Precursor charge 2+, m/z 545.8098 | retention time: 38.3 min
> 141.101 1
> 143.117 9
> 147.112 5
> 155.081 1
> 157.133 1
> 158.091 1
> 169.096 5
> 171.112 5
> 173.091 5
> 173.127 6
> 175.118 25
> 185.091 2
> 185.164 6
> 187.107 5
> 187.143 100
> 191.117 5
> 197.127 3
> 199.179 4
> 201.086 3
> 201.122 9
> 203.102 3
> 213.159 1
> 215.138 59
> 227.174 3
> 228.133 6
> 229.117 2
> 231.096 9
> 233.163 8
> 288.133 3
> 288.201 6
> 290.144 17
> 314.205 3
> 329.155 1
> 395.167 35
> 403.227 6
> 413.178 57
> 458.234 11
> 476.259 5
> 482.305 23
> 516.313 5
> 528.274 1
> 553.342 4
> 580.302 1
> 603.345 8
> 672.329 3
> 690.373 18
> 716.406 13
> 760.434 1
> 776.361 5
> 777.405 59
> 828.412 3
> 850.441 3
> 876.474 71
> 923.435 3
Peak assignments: y1 175.118, y2 290.144, y3 403.227, y4 516.313, y5 603.345, y6 690.373, y7 777.405, y8 876.474, b2 215.138, b3 314.205, y1-NH3 158.091, b2-H2O 197.127, a2 187.143, internal-VS-H2O 169.096, internal-SI-CO 173.127, internal-LV-CO 185.164, internal-VS 187.107, internal-II-CO 199.179, internal-SI 201.122, internal-LV 213.159, internal-II 227.174, internal-ID 229.117
Hits:
- TLVSSSIIDR, 50%
- TLVSSSLIDR, 50%
Leucine and isoleucine cannot be told apart here.

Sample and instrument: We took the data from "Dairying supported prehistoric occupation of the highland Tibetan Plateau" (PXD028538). Paleoproteomic study of ancient dental calculus from 40 individuals at archaeological sites across the interior Tibetan Plateau, spanning the late Neolithic to the Imperial period, to trace the onset of dairy consumption. Individuals were grouped by whether they came from arable or non-arable (high-altitude steppe) regions. Extraction blanks and ancient sheep bone positive controls were processed with each of five extraction batches. Experimental condition: extract: SP3 protein extraction, tryptic peptides. Digestion of the proteins employed trypsin. MS used: Q Exactive.